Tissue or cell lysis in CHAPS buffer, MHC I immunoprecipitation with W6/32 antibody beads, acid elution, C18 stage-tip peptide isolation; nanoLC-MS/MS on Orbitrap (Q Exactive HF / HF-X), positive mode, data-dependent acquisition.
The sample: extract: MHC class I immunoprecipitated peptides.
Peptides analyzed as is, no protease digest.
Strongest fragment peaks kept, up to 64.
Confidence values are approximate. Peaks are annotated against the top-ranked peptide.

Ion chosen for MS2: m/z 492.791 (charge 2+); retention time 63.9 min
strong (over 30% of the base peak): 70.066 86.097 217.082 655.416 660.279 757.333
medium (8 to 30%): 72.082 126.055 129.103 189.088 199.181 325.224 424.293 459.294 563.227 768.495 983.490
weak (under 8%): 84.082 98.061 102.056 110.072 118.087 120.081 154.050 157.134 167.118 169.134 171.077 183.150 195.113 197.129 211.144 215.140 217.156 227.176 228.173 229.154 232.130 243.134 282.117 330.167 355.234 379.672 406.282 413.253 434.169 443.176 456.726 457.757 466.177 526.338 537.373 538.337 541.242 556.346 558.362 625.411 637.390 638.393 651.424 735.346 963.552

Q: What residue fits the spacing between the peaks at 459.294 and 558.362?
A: The residue matching the gap of 99.068 is valine (V), residue mass 99.068.

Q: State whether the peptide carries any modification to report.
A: No modification to report.

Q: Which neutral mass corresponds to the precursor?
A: With 1.00728 as the proton mass, (m/z − 1.00728) × 2 = 983.567 Da.

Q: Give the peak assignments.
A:
y1 +V 118.087
y2 +N 232.130
y4 +KV 459.294
y5 +V 558.362
y6 +P 655.416
y7 +L 768.495
b2 +SE 217.082
b3 +L 330.167
y6-NH3 638.393
a2 189.088
internal PV-CO 169.134
internal LP-CO 183.150
internal PV 197.129
internal LP 211.144
internal EL-CO 215.140
internal VK 228.173
internal EL 243.134
internal PVK 325.224
internal PVKV 424.293
internal PVKVN 538.337
P immonium 70.066
V immonium 72.082
K-NH3 immonium 84.082
L/I immonium 86.097
E immonium 102.056

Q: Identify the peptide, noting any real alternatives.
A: SELPVKVNV
Probability correct: 99%

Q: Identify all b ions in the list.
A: b2 and b3.